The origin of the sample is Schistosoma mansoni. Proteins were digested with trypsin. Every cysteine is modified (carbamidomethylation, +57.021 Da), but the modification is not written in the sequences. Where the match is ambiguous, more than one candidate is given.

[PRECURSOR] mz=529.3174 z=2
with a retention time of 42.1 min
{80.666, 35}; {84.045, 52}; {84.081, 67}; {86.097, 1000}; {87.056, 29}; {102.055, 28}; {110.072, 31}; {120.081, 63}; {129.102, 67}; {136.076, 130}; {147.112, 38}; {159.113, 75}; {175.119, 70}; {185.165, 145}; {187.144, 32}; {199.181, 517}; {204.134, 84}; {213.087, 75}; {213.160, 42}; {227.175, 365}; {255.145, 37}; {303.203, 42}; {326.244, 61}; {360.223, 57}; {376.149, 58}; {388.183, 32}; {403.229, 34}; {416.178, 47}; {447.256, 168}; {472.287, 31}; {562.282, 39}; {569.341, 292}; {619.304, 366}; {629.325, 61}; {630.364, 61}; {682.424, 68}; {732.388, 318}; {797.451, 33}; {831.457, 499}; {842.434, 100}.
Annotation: 84.081 (immonium K-NH3), 86.097 (immonium L/I), 129.102 (y1-H2O), 147.112 (y1), 185.165 (int IV-CO), 199.181 (a2), 204.134 (y2), 213.160 (int IV), 227.175 (b2), 303.203 (y3), 326.244 (b3), 360.223 (y4), 447.256 (y5), 562.282 (y6), 619.304 (y7), 732.388 (y8), 831.457 (y9)
Peptide: IIVIGDSGVGK
Est. probability: 99%
Could also be: nothing close
Modified residues: none; Chemical formula: C47H84N12O15; Calculated monoisotopic mass: 1056.6179 Da; Mass error: +2.2 ppm; Explained intensity: 72%; Cleavages seen: 9 of 10; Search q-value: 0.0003; Organism: Schistosoma mansoni; Observed mass: 1056.620 Da